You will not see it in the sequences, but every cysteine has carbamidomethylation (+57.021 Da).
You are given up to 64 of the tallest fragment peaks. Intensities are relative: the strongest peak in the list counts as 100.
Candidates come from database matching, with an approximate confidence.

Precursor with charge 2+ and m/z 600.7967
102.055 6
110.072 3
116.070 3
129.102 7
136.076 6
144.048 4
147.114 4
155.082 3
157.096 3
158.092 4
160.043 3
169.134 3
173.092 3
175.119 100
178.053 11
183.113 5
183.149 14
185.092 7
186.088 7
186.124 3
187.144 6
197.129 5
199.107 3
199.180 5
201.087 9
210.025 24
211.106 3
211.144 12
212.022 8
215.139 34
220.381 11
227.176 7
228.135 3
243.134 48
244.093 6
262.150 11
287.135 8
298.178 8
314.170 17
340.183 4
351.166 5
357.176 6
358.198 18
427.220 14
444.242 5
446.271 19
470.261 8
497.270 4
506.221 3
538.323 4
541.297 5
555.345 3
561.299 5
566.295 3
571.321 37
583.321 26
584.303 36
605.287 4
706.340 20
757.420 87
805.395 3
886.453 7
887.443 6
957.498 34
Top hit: [Gln->pyro-Glu]-QVANVTVEDSR [near certain]
Modifications: cyclisation to pyroglutamate on the N-terminus; Monoisotopic mass: 1199.5782 Da; Backbone bonds with an ion: 7 of 10; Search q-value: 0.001; Measured neutral mass: 1199.579 Da
Annotated peaks:
102.055 6 imm(E)
110.072 3 ?
116.070 3 ?
129.102 7 ?
136.076 6 ?
144.048 4 ?
147.114 4 ?
155.082 3 ?
157.096 3 ?
158.092 4 y1-17
160.043 3 ?
169.134 3 ?
173.092 3 ?
175.119 100 y1
178.053 11 ?
183.113 5 a2
183.149 14 ?
185.092 7 ?
186.088 7 ?
186.124 3 ?
187.144 6 ?
197.129 5 ?
199.107 3 ?
199.180 5 ?
201.087 9 ?
210.025 24 ?
211.106 3 b2
211.144 12 ?
212.022 8 ?
215.139 34 ?
220.381 11 ?
227.176 7 ?
228.135 3 ?
243.134 48 ?
244.093 6 ?
262.150 11 y2
287.135 8 ?
298.178 8 ?
314.170 17 ?
340.183 4 ?
351.166 5 ?
357.176 6 ?
358.198 18 ?
427.220 14 ?
444.242 5 ?
446.271 19 ?
470.261 8 ?
497.270 4 ?
506.221 3 y4
538.323 4 ?
541.297 5 ?
555.345 3 ?
561.299 5 ?
566.295 3 ?
571.321 37 ?
583.321 26 ?
584.303 36 ?
605.287 4 y5
706.340 20 y6
757.420 87 ?
805.395 3 y7
886.453 7 ?
887.443 6 ?
957.498 34 ?

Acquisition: Cleaved with trypsin. Recorded on Orbitrap Fusion. The software merged each recognised isotope cluster into one peak at charge 1.